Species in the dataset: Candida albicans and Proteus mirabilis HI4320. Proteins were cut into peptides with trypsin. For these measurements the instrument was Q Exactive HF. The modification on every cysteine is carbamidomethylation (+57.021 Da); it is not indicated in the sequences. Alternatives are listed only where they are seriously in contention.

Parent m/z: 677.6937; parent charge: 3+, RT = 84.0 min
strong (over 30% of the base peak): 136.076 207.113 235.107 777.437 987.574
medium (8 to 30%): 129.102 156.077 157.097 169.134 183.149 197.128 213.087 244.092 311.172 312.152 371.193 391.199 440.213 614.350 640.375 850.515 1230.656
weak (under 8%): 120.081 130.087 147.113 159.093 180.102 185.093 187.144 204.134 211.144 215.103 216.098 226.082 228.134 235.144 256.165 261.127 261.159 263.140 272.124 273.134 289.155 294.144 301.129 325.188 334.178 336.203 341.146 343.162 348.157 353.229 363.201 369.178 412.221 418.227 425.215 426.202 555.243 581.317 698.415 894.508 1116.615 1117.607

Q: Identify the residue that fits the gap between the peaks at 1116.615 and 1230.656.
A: The difference is 114.041, which corresponds to asparagine (N), residue mass 114.043.

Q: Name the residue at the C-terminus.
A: Histidine, written H.

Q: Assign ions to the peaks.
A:
156.077 y1+ +H
425.215 y4+ +PTA
581.317 y5+ +R
777.437 y7+ +PV
987.574 y9+ +PI
1116.615 y10+ +E
1230.656 y11+ +N
235.107 b2+ +AY
334.178 b3+ +V
391.199 b4+ +G
207.113 a2+
363.201 a4+
129.102 internal VG-CO
157.097 internal VG
169.134 internal PV-CO
183.149 internal PI-CO
185.093 internal DP-CO
197.128 internal PV
211.144 internal PI
213.087 internal DP
215.103 internal VD
216.098 internal NE-CO
226.082 internal NE-H2O
235.144 internal YV-CO
244.092 internal NE
256.165 internal VGV
263.140 internal YV
272.124 internal GVD
311.172 internal PVN
341.146 internal NEP
343.162 internal VNE
353.229 internal PVR
369.178 internal GVDP
371.193 internal VGVD
440.213 internal PVNE
136.076 Y immonium

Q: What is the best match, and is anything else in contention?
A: {"AYVGVDPVNEPIPVRPTAH": "99%"}